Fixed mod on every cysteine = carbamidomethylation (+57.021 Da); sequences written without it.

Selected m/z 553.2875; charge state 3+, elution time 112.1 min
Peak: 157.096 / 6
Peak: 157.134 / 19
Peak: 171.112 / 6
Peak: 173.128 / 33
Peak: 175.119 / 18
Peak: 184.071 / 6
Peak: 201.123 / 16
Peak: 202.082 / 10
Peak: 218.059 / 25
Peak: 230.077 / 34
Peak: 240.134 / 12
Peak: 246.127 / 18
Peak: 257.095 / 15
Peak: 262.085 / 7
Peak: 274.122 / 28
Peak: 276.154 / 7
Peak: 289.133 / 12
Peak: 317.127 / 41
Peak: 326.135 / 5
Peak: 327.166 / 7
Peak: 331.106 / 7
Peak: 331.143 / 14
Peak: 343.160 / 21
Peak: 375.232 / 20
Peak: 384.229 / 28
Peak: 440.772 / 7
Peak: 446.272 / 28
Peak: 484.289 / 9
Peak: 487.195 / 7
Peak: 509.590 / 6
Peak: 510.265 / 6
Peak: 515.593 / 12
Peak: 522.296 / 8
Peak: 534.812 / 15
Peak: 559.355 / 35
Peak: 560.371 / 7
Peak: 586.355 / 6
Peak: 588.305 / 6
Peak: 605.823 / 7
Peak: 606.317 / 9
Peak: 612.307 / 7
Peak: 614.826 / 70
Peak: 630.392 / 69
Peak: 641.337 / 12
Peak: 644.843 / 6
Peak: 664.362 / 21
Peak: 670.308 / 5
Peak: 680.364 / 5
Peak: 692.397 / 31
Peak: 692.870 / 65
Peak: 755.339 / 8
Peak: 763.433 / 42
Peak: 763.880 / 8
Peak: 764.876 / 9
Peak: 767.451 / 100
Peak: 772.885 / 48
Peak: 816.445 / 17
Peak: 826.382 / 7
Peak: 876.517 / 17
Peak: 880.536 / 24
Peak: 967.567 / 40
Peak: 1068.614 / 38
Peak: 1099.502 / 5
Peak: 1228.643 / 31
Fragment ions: int(GV) (157.096), int(SI-CO) (173.128), y(1)+ (175.119), int(SI) (201.123), int(CG) (218.059), a(2)+ (246.127), int(CT) (262.085), b(2)+ (274.122), int(CGV) (317.127), b(3)+ (331.143), y(3)+ (375.232), y(7)++ (384.229), y(8)++ (440.772), y(4)+ (446.272), y(9)++ (484.289), y(14)+++ (515.593), y(10)++ (534.812), y(5)+ (559.355), y(11)-H2O++ (605.823), y(11)-NH3++ (606.317), y(11)++ (614.826), y(6)+ (630.392), y(12)++ (664.362), y(13)++ (692.870), y(14)-H2O++ (763.880), y(7)+ (767.451), y(14)++ (772.885), y(8)+ (880.536), y(9)+ (967.567), y(10)+ (1068.614), b(10)+ (1099.502), y(11)+ (1228.643)
Top hit: ICGVCTSIHALASLR (prob. 99%)
Modifications: only the fixed ones | Formula: C69H120N22O21S2 | Theoretical neutral mass: 1656.8440 Da | Precursor error: -2.0 ppm | Matched intensity: 70% | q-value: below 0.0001 | Source protein: Hydrogenase large subunit (mbhL1, O66895) | Protein's organism: Aquifex aeolicus | Order not fixed by the main ion series: S13-L14

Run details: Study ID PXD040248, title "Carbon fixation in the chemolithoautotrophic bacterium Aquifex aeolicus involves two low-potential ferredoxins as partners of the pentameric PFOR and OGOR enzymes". The analysed material came from Aquifex aeolicus. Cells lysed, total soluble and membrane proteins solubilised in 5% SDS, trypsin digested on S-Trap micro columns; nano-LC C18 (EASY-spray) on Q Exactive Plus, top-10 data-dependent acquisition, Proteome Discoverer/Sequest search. Digestion enzyme: trypsin. Acquired with HCD fragmentation.